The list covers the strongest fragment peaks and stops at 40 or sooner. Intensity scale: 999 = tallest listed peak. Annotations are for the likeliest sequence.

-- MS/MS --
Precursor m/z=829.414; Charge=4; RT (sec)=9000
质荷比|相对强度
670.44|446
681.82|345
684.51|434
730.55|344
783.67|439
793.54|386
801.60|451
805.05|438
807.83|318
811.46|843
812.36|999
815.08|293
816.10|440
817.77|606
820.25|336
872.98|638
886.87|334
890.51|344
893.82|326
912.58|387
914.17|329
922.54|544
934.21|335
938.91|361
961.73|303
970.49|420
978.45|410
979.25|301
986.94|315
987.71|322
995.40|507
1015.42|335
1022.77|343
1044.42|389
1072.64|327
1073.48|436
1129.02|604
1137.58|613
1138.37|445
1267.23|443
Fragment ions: 670.44 (y6+), 783.67 (y7+), 912.58 (y8+), 684.51 (b7+), 1072.64 (b11+), 995.40 (b18++), 1137.58 (b21++)
ID: ASLIEAVAETSDELMEK(+8.01)YLGDEEISVSELK(+8.01) - 45%

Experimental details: Taxon: Staphylococcus aureus subsp. aureus str. Newman. Enzymatic digestion was performed using trypsin. Which fragmentation method? CID. Fragments were measured at unit resolution, so match them within 0.5 m/z.